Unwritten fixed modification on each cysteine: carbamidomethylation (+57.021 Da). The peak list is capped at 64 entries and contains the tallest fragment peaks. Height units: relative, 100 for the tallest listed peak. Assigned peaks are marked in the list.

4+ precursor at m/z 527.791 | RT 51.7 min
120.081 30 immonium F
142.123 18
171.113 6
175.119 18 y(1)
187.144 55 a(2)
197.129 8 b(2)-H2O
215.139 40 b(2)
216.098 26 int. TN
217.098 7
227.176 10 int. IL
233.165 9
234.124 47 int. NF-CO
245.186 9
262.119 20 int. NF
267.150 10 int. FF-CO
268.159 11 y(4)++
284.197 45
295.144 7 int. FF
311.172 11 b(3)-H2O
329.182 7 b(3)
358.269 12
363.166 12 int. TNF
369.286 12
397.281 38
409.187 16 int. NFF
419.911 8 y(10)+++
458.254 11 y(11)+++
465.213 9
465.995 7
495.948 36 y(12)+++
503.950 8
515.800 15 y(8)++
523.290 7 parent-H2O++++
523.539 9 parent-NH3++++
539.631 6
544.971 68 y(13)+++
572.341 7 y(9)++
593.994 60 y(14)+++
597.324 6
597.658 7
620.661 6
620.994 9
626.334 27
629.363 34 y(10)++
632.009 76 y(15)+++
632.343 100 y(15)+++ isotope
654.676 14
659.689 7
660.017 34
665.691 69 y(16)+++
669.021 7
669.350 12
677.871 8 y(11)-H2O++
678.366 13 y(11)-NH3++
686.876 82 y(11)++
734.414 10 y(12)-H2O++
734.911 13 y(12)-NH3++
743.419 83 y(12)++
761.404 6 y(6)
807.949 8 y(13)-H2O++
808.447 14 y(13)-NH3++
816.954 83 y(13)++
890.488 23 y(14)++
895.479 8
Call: ITNFFIDNILRPEFGRR (confidence 99%)
Mods: none
Elemental formula: C97H150N28O25
Theoretical neutral mass: 2107.1327 Da
Cleavages seen: 12 of 16

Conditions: Recorded for this sample: run type: standard. Fragmentation used: HCD. Sample: chemically synthesised peptides.